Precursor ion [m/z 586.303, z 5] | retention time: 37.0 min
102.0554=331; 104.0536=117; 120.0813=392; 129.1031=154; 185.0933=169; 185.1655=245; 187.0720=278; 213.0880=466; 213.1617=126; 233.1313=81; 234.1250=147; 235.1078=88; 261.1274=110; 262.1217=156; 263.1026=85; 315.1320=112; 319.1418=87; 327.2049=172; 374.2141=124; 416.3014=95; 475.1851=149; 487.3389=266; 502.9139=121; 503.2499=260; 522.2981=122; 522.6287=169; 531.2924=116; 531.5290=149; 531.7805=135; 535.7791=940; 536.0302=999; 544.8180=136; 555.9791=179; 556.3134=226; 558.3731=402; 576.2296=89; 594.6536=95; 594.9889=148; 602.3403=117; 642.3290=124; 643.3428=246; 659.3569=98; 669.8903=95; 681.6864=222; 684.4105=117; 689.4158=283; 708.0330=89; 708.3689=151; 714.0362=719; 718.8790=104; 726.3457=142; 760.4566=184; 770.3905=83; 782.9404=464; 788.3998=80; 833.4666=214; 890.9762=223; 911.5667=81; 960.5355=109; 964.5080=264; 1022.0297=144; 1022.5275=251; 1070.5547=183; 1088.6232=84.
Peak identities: 416.30: y3 +IRK; 487.34: y4 +A; 558.37: y5 +A; 689.42: y6 +M; 760.46: y7 +A; 960.54: y9 +EA; 1088.62: y10 +K; 544.82: y10^2+; 669.89: y12^2+ +HI; 782.94: y14^2+ +PE; 522.30: y14^3+; 833.47: y15^2+ +T; 555.98: y15^3+; 890.98: y16^2+ +D; 964.51: y17^2+ +F; 643.34: y17^3+; 1022.03: y18^2+ +D; 681.69: y18^3+; 1070.55: y19^2+ +P; 714.04: y19^3+; 213.16: b2 +VI; 327.20: b3 +N; 531.29: b5 +FG; 602.34: b6 +A; 659.36: b7 +G; 788.40: b8 +E; 129.10: y1-18; 642.33: b7-17; 770.39: b8-18; 185.17: a2; 185.09: internal PD-28; 187.07: internal GE; 213.09: internal PD; 234.13: internal NF-28; 235.11: internal DF-28; 262.12: internal NF; 263.10: internal DF; 315.13: internal GAGE; 319.14: internal NFG; 475.19: internal PDFD; 576.23: internal PDFDT; 102.06: immonium E; 104.05: immonium M; 120.08: immonium F; 522.63: y14^3+ isotope; 556.31: y15^3+ isotope; 1022.53: y18^2+ isotope
Interpretation: VINFGAGEPDFDTPEHIKEAAMAAIRK (prob. 99%)
PTMs: none | Chemical formula: C130H203N35O40S | Theoretical neutral mass: 2926.4647 Da | Explained intensity: 71% | Bond coverage: 19 of 26 | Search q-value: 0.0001 | Source protein: Aminotransferase (SAMN02745219_00479, A0A1M6BQT0) | Measured neutral mass: 2926.479 Da | Order not fixed by the main ion series: V1-I2, F4-G5, P14-E15, H16-I17, E19-A20, I25-K27

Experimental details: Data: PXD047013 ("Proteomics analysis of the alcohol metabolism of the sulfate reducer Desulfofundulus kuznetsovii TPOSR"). Origin (species): Desulfofundulus sp. TPOSR. The sample: strain: TPOSR (DSM 110707); genome: GCF_011393055.1; material: cells; treatment: lactate (20 mM) as electron donor; time: mid-exponential phase. The digest was prepared with trypsin. Tandem mass spectra were obtained on Orbitrap Exploris 480 by means of HCD fragmentation.